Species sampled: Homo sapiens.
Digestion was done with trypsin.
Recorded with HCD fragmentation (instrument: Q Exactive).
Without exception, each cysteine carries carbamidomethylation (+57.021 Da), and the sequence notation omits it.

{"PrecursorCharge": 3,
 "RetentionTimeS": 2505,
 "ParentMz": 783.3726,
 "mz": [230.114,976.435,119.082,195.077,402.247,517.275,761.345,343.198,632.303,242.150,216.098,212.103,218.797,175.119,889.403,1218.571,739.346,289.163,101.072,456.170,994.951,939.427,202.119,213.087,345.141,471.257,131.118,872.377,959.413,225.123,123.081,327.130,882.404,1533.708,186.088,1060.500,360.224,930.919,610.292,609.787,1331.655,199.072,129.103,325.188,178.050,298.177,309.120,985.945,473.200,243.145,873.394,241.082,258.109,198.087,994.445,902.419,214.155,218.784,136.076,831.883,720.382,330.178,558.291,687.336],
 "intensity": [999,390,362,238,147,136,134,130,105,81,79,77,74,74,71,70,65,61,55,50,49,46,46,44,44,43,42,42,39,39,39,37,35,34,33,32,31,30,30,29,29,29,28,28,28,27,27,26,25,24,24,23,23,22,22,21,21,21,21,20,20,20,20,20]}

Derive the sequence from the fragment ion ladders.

Converting the precursor at m/z 783.3726 (3+) to neutral mass gives 2347.096 Da.

y ions, from the C-terminus, starting at water plus a proton (19.018):
y1 175.119: +156.101 = R
y2 289.163: +114.044 = N
y3 402.247: +113.084 = L/I
y4 517.275: +115.028 = D
y5 632.303: +115.028 = D
y6 761.345: +129.042 = E
y7 889.403: +128.058 = Q
y8 976.435: +87.032 = S
y? 1218.571: +242.136 = a gap that fits E + L/I, or K + N (order open)
y? 1331.655: +113.084 = L/I
y? 1533.708: +202.053 = a gap that fits D + S (order open)
Difference between MH+ and the last y ion: 814.40 = an unread stretch

The b ladder begins at 1.007 (a proton) and is read from the N-terminus:
b2 230.114: +229.107 = a gap that fits Q + T (order open)
b3 343.198: +113.084 = L/I
b4 471.257: +128.059 = Q
b5 558.291: +87.034 = S
b? 902.419: +344.128 = an unread stretch

Across the two ladders, b 558.291 to the complement of y 1533.708: 257.11 = a gap that fits A + W, or E + Q (order open)
Across the two ladders, b 902.419 to the complement of y 1533.708: 87.02 = S
Across the two ladders, b 902.419 to the complement of y 1331.655: 115.04 = D

Partial sequence: [229.107]LQS[257.11]SDL[242.136]SQEDDLNR. L = Leu or Ile.

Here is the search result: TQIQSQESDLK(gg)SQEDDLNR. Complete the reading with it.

Gap 229.107 -> TQ (229.106)
Gap 257.11 -> QE (257.101)
Gap 242.136 -> K(gg) (242.138)
Calculated mass 2347.089 Da; observed 2347.096 Da.

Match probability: 0.99
Marked peaks: 230.114 is b2, 976.435 is y8, 402.247 is y3, 517.275 is y4, 761.345 is y6, 343.198 is b3, 632.303 is y5, 242.150 is internal-QI, 216.098 is internal-QS, 212.103 is b2-18, 175.119 is y1, 889.403 is y7, 1218.571 is y9, 289.163 is y2, 101.072 is imm(Q), 994.951 is y16-17^2, 939.427 is y15^2, 202.119 is a2, 213.087 is b2-17, 345.141 is internal-SQE, 471.257 is b4, 872.377 is y7-17, 959.413 is y8-17, 327.130 is internal-SQE-18, 1533.708 is y12, 930.919 is y15-17^2, 610.292 is y9^2 isotope, 609.787 is y9^2, 1331.655 is y10, 325.188 is b3-18, 473.200 is internal-QSQE, 258.109 is internal-QE, 198.087 is internal-QS-18, 994.445 is y16-18^2, 902.419 is b8, 214.155 is internal-QI-28, 831.883 is y13^2, 330.178 is internal-K(gg)S, 558.291 is b5